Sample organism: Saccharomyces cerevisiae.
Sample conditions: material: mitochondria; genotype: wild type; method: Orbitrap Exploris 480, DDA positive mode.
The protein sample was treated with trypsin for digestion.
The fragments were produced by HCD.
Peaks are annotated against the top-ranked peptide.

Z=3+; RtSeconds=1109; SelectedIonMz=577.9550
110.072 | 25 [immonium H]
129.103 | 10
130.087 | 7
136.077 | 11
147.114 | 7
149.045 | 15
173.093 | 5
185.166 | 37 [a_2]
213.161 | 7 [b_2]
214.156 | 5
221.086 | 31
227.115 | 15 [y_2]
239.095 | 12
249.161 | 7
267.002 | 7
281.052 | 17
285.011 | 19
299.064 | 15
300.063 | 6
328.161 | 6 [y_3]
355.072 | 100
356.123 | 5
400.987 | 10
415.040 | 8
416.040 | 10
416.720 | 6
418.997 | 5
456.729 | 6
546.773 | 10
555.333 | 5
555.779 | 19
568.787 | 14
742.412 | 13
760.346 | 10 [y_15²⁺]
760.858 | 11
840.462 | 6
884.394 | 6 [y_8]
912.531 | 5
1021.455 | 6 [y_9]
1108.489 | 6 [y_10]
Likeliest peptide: VLGSGPISHVNNNDTHA [90%]
Modifications: none | Mass error: +5.5 ppm | Cleavages seen: 6 of 16 | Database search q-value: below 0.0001 | Protein match: Mitochondrial tRNA-specific 2-thiouridylase 1 (SLM3, Q12093) | Protein's organism: Saccharomyces cerevisiae | Observed mass: 1730.843 Da | Order not shown by the fragments: V1-L2, G3-I7, V10-D14, H16-A17